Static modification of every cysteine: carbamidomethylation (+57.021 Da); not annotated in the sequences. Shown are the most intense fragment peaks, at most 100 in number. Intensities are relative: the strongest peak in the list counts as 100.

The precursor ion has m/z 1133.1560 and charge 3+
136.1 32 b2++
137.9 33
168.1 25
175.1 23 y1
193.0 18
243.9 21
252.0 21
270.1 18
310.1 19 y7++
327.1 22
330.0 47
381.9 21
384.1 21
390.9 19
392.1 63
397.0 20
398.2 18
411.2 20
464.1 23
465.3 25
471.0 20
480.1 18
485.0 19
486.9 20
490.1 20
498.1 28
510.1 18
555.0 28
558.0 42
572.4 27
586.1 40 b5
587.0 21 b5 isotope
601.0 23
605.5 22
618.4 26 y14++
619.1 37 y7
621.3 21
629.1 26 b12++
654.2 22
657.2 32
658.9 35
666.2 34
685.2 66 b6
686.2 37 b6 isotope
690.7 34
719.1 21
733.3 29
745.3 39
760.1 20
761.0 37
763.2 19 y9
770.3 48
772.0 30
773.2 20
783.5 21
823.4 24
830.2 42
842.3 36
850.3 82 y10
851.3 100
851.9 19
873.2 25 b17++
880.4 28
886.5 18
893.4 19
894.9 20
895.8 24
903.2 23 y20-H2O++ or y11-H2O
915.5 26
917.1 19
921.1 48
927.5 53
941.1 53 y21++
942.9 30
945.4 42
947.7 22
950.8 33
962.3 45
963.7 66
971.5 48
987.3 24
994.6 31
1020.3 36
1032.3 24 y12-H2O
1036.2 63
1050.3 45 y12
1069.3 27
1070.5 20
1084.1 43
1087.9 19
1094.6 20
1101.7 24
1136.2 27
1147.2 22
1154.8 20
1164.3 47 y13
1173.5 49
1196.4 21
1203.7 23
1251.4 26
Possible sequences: {"RNESVVNNGSSLEMGGNESNSANEASGSGGGSGER": "99%"}
PTMs: none; Chemical formula: C128H209N47O60S; Precursor mass error: -0.2 ppm; Matched intensity: 21%; Bond coverage: 13 of 34; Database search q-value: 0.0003; Protein match: Inhibitor of growth protein (Dmel\CG7379, Q9VEF5); Species: Drosophila melanogaster; Neutral mass: 3396.446 Da; Order not shown by the fragments: R1-N2, E3-V5, N7-L12, E13-M14, G15-N17, E18-S21, E24-A25, G27-S28, G29-E34

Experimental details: Species in the dataset: Drosophila melanogaster and Homo sapiens. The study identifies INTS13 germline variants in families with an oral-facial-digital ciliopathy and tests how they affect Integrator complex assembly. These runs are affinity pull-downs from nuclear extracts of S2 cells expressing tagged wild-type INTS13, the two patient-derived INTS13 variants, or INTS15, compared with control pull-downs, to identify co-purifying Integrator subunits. The peptides result from digestion with trypsin. The spectra were recorded on Orbitrap Fusion. Low-resolution MS/MS; allow 0.5 m/z on fragment masses.